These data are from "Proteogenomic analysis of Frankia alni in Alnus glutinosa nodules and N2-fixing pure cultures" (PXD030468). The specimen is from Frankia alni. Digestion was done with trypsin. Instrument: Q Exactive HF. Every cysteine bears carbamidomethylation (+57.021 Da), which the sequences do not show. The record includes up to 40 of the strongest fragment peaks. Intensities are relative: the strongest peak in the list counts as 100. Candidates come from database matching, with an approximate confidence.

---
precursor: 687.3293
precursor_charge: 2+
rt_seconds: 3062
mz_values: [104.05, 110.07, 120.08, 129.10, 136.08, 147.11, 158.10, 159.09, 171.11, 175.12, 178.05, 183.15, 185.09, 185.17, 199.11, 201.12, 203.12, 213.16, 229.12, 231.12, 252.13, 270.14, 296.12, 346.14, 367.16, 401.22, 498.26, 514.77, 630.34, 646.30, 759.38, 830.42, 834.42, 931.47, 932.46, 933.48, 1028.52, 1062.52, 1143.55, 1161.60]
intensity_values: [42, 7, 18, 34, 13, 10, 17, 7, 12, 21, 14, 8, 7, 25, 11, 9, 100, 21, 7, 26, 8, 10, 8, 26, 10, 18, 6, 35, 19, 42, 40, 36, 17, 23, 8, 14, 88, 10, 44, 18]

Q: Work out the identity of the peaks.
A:
| m/z | ion |
|---|---|
| 104.05 | M immonium |
| 171.11 | PT-28 internal |
| 175.12 | y1 |
| 199.11 | PT internal |
| 203.12 | a2 |
| 231.12 | b2 |
| 252.13 | PTA-18 internal |
| 270.14 | PTA internal |
| 346.14 | b3 |
| 401.22 | y3 |
| 514.77 | y9^2+ |
| 646.30 | y5 |
| 759.38 | y6 |
| 830.42 | y7 |
| 931.47 | y8 |
| 1028.52 | y9 |
| 1143.55 | y10 |

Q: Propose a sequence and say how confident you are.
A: MVDPTALMNPER (99%)